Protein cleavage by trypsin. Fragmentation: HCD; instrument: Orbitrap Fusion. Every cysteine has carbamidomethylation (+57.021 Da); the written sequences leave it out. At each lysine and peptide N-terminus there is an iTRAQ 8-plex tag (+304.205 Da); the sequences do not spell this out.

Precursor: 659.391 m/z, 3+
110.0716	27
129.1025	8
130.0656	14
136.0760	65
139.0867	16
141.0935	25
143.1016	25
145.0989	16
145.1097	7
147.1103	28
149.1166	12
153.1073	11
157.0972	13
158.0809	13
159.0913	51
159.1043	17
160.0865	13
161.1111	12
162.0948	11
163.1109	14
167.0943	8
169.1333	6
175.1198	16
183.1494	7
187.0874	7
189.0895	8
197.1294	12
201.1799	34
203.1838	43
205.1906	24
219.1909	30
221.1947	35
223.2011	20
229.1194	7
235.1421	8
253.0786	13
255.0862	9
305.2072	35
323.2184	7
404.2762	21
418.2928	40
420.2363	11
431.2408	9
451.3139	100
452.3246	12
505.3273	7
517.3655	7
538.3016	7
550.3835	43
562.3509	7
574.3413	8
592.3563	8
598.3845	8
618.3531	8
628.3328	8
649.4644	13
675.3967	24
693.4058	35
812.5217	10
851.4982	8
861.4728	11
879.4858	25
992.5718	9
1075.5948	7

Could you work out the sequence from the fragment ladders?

The precursor has m/z 659.391 and charge 3+, which gives a neutral mass of 1975.151 Da.

The y series is read from the C-terminus and starts from water plus a proton (19.018):
y1 451.3139: +432.2961 = K(+304.21)
y2 550.3835: +99.0696 = V
y3 649.4644: +99.0809 = V
y4 812.5217: +163.0573 = Y
Taking the last y ion from MH+ leaves 1163.64 = a stretch of undetermined residues

The b ladder begins at 1.007 (a proton) and is read from the N-terminus:
b1 418.2928: +417.2855 = L/I with the terminal +304.21
b2 505.3273: +87.0345 = S
b3 592.3563: +87.0290 = S
b4 693.4058: +101.0495 = T
b5 879.4858: +186.0800 = W
b6 992.5718: +113.0860 = L/I

Joining the ladders at b 992.5718 and y 812.5217: 172.07 = a gap that could be A + T

From these steps alone: LSSTWL<172.07>YVVK. Any L could be I.

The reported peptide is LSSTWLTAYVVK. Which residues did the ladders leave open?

The gap of 172.07 is TA, calculated 172.085.
The peptide's calculated mass is 1975.160 Da.

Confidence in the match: 0.99
Peak identities:
imm(Y): 136.08
imm(W): 159.09
b1+: 418.29
y1+: 451.31
b2+: 505.33
y2+: 550.38
b3-H2O+: 574.34
b3+: 592.36
y3+: 649.46
b4-H2O+: 675.40
b4+: 693.41
y4+: 812.52
b5-H2O+: 861.47
b5+: 879.49
b6+: 992.57
b7-H2O+: 1075.59